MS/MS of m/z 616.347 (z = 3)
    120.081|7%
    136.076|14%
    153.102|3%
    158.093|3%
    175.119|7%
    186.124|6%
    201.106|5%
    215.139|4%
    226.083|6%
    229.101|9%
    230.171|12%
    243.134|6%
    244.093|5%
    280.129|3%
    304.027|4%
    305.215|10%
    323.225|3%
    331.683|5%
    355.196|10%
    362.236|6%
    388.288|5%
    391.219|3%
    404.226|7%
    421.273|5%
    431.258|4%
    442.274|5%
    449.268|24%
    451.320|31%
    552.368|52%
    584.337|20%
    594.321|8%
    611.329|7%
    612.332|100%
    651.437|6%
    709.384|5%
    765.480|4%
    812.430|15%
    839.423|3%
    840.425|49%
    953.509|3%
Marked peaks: 451.320 [y1], 552.368 [y2], 651.437 [y3], 765.480 [y4], 362.236 [b1], 449.268 [b2], 612.332 [b3], 709.384 [b4], 840.425 [b5], 953.509 [b6], 431.258 [b2-H2O], 594.321 [b3-H2O], 421.273 [a2], 584.337 [a3], 812.430 [a5], 201.106 [int(PM-CO)], 215.139 [int(IE-CO)], 226.083 [int(EN-H2O)], 229.101 [int(PM)], 243.134 [int(IE)], 244.093 [int(EN)], 136.076 [imm(Y)], 305.215 [whole tag]
Possible peptides:
1) [+304.2071]-GSYPMIENVTK[+304.2071]	almost certain, 99%
Modified residues: a TMTpro tag on the N-terminus and a TMTpro tag on K11
Molecular formula: C70[13C]14H137N15[15N]4O24S
Calculated mass: 1846.0156 Da
Cleavages seen: 10 of 10
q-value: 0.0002
Measured neutral mass: 1846.019 Da

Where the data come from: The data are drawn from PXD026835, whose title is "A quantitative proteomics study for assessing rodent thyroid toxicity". Sampled organism(s): Rattus norvegicus. Recorded for this sample: strain: Wistar (RjHan:WI), male; material: liver; fraction: 1. For digestion, trypsin was used. Fragmentation by HCD; spectra measured on Q Exactive HF.